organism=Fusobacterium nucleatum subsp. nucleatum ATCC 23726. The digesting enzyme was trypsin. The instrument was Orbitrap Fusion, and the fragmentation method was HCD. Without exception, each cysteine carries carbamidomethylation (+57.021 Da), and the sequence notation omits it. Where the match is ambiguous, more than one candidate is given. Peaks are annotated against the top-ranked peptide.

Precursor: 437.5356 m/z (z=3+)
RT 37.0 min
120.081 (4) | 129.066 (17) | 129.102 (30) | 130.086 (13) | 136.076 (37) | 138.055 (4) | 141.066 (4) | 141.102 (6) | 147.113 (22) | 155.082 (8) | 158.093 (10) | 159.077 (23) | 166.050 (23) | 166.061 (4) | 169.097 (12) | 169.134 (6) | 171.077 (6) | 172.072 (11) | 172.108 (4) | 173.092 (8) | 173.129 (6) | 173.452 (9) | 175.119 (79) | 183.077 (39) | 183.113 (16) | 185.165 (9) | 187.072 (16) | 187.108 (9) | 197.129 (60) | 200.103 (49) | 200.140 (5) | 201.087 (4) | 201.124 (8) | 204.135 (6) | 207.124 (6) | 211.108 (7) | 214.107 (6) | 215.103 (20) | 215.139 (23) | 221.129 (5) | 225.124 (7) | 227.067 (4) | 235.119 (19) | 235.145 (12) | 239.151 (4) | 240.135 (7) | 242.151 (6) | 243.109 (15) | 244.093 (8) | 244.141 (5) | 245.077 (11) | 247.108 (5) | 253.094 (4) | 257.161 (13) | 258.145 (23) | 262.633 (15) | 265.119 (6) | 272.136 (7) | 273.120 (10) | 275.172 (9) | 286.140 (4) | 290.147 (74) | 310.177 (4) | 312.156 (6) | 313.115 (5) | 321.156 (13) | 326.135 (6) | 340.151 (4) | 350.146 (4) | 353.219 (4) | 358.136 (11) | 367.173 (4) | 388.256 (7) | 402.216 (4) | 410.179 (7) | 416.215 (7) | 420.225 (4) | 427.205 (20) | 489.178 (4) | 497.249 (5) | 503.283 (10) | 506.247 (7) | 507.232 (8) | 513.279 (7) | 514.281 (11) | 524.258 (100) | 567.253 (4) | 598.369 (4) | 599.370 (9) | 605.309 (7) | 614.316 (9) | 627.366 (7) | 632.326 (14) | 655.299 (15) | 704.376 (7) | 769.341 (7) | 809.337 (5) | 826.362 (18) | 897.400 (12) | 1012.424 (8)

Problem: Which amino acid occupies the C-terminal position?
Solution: It is arginine (R).

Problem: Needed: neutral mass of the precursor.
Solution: First m/z − 1.00728, then × 3: 1309.585 Da.

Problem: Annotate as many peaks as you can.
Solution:
175.119 y1
290.147 y2
427.205 y3
214.107 y3 2+
524.258 y4
262.633 y4 2+
655.299 y5
769.341 y6
826.362 y7
897.400 y8
1012.424 y9
200.103 b2
158.093 y1-NH3
272.136 y2-H2O
273.120 y2-NH3
410.179 y3-NH3
506.247 y4-H2O
507.232 y4-NH3
809.337 y7-NH3
183.077 b2-NH3
172.108 a2
243.109 int(AGN)
244.093 int(DAG)
286.140 int(VDA)
350.146 int(PHD)
358.136 int(DAGN)

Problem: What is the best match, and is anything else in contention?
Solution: AQVDAGNMPHDR (very strong)

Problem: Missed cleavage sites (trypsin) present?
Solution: Missed cleavages: none.

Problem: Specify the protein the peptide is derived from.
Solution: Electron transfer flavoprotein FAD-binding domain protein (etfA, D5RDU7), residues 304 to 315.

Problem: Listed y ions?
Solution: y1, y2, y3, y4, y5, y6, y7, y8 and y9.